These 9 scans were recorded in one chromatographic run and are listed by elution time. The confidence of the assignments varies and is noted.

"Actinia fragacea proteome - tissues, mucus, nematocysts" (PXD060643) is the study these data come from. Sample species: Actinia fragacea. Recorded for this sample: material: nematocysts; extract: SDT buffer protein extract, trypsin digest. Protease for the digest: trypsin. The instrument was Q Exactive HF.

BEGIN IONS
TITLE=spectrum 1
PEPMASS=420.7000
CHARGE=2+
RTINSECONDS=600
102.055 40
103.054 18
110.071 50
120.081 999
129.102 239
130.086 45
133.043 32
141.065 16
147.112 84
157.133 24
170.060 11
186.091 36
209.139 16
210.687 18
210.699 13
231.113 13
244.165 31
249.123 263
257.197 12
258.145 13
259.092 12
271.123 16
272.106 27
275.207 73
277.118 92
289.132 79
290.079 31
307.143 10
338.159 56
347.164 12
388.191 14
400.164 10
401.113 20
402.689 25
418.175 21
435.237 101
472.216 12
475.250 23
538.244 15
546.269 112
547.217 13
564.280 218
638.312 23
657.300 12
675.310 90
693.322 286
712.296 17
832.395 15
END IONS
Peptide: unidentified

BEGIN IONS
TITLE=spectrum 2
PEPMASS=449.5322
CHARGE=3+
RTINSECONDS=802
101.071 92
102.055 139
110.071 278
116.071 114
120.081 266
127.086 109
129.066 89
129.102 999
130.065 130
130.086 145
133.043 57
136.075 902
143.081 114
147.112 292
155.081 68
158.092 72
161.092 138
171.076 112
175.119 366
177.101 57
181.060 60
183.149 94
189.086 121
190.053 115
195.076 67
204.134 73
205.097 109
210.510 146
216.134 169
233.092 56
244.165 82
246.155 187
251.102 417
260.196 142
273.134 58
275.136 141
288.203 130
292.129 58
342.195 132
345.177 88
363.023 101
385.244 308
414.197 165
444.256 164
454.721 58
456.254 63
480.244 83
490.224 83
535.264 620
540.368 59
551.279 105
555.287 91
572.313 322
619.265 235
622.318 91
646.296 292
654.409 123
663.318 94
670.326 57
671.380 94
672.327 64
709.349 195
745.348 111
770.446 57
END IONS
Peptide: unknown

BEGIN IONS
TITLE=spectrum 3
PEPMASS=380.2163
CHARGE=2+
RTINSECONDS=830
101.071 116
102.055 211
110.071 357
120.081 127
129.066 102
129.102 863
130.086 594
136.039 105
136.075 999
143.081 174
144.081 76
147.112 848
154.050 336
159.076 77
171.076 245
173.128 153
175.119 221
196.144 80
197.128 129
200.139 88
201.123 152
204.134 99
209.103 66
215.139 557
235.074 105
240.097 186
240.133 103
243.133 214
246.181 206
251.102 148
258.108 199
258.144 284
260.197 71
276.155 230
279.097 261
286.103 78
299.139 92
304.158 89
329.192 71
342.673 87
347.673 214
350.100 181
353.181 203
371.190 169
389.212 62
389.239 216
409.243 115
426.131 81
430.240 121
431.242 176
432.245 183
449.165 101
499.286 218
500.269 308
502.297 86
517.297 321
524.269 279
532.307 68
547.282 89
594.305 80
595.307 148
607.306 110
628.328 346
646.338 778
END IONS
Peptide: not identified

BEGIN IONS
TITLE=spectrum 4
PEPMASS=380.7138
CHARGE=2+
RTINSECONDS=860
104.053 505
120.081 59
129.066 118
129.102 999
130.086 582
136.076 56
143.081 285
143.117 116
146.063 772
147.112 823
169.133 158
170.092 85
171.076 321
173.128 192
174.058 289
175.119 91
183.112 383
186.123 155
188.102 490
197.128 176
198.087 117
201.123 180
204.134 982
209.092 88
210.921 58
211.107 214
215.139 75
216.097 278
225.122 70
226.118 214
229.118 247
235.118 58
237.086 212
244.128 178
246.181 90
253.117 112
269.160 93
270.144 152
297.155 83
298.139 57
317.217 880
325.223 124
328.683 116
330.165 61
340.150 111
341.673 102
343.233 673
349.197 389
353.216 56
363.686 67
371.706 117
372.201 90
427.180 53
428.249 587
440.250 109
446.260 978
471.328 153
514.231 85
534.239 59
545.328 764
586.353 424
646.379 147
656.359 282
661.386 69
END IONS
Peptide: NTVELGK, fairly high, 95%
Modified residues: none
Calculated monoisotopic mass: 759.4127 Da
Share of listed intensity explained: 57%
Protein: Myosin heavy chain, striated muscle-like isoform X1 (LOC116299520, A0A6P8IE54)
Location: 1512-1518
Assigned peaks: 129.102 [y1-H2O], 204.134 [y2], 446.260 [y4], 317.217 [y3], 147.112 [y1], 545.328 [y5], 428.249 [y4-H2O], 130.086 [y1-NH3], 188.102 [a2], 183.112 [internal-TV-H2O], 216.097 [b2], 229.118 [internal-VE], 211.107 [internal-VE-H2O], 173.128 [internal-TV-CO], 201.123 [internal-TV], 186.123 [y2-H2O], 646.379 [y6], 371.706 [precursor-H2O^2], 198.087 [b2-H2O], 372.201 [precursor-NH3^2], 297.155 [b3-H2O], 330.165 [internal-TVE], 298.139 [b3-NH3], 427.180 [b4-NH3]

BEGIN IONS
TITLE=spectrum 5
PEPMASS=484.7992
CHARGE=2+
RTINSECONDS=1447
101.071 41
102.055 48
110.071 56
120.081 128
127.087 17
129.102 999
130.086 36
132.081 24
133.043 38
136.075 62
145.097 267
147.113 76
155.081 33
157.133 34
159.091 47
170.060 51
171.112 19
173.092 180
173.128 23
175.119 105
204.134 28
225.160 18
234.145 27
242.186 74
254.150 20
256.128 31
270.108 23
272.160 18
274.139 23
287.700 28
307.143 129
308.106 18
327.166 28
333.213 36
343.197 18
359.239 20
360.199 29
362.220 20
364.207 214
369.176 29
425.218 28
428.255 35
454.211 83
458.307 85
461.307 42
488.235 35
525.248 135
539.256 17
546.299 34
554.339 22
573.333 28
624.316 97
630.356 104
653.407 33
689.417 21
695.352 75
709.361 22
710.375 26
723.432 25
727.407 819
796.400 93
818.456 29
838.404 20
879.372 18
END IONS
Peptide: KLPQQNLK, very low, 30%
Assigned peaks: 129.102 [y1-H2O], 727.407 [y6], 364.207 [y6^2], 630.356 [y5], 147.113 [y1], 242.186 [b2], 101.071 [immonium Q], 130.086 [y1-NH3], 710.375 [y6-NH3], 225.160 [b2-NH3]
Probably co-isolated: TATAVAFC[Carbamidomethyl]K (2+, m/z 484.75): 173.092 [b2], 274.139 [b3], 307.143 [y2], 454.211 [y3], 525.248 [y4], 624.316 [y5], 695.352 [y6], 796.400 [y7]

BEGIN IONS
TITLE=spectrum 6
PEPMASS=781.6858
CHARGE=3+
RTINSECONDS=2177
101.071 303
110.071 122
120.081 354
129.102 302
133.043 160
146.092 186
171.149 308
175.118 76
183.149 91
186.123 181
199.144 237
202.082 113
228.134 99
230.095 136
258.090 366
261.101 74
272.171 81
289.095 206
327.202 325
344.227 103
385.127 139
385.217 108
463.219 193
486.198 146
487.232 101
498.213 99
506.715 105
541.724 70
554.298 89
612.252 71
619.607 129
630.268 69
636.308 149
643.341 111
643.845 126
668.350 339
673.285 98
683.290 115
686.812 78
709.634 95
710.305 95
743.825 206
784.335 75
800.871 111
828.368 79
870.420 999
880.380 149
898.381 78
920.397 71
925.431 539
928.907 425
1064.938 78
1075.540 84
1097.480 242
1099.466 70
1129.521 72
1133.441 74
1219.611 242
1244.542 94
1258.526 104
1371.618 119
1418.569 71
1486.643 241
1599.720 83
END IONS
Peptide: none found

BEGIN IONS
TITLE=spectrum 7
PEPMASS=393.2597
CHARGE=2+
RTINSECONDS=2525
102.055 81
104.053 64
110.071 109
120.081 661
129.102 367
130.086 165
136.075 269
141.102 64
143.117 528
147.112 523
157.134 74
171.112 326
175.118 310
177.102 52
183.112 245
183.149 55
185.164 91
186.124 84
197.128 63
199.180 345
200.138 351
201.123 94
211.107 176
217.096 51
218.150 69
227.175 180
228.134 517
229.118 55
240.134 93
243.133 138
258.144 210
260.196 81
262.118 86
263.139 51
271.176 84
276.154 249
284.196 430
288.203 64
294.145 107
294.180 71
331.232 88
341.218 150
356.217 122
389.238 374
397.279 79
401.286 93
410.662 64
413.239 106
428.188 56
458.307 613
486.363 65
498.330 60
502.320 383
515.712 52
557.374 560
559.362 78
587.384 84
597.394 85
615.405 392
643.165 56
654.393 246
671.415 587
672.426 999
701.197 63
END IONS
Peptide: LGLLLEK, fairly high, 95%
Modified residues: none
Calculated monoisotopic mass: 784.5058 Da
Share of listed intensity explained: 41%
Assigned peaks: 672.426 [y6], 143.117 [a2], 147.112 [y1], 284.196 [b3], 615.405 [y5], 502.320 [y4], 389.238 [y3], 129.102 [y1-H2O], 171.112 [b2], 276.154 [y2], 258.144 [y2-H2O], 130.086 [y1-NH3], 356.217 [internal-LLE], 597.394 [y5-H2O], 102.055 [immonium E], 397.279 [b4]
Probably co-isolated: INVGLLR (2+, m/z 392.76): 175.118 [y1], 228.134 [b2], 288.203 [y2], 401.286 [y3], 458.307 [y4], 557.374 [y5], 671.415 [y6]

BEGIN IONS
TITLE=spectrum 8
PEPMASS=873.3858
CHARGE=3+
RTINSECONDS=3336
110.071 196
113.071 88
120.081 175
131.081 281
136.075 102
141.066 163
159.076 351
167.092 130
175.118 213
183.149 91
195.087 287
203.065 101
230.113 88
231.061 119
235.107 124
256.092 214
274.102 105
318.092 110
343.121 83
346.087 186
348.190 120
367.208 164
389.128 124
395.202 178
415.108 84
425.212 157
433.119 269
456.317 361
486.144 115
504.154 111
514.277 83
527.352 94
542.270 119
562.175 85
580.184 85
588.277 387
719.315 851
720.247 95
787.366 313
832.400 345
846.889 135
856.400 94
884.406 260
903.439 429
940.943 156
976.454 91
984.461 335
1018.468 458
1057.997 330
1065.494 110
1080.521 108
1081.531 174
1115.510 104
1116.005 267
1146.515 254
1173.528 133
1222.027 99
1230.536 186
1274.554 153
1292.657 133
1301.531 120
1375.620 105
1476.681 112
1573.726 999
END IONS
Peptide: ASDEDFSIGHPTTQQDAVMYSYR, fairly high, 85%
Modified residues: none
Calculated monoisotopic mass: 2617.1391 Da
Share of listed intensity explained: 30%
Protein: Vacuolar protein sorting-associated protein 13A-like (LOC116294988, A0A6P8HSY8)
Location: 2671-2693
Assigned peaks: 719.315 [y5], 588.277 [y4], 159.076 [b2], 131.081 [a2], 256.092 [b3-H2O], 175.118 [y1], 110.071 [immonium H], 1230.536 [y21^2], 395.202 [internal-SIGH], 120.081 [immonium F], 141.066 [b2-H2O], 425.212 [y3], 348.190 [internal-FSI], 274.102 [b3], 136.075 [immonium Y], 1222.027 [y21-NH3^2]

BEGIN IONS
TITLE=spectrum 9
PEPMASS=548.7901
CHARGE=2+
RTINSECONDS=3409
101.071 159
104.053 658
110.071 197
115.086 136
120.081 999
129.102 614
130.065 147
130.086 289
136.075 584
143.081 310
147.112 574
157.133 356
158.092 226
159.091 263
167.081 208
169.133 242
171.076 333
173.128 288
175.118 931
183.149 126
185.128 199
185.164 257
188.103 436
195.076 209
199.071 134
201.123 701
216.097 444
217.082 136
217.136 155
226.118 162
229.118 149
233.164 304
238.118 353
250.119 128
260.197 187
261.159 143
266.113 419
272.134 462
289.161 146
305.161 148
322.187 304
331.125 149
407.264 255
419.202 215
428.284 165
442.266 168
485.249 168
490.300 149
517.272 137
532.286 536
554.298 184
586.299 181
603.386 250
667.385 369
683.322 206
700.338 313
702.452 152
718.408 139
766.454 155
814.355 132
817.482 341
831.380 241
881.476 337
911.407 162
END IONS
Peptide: unknown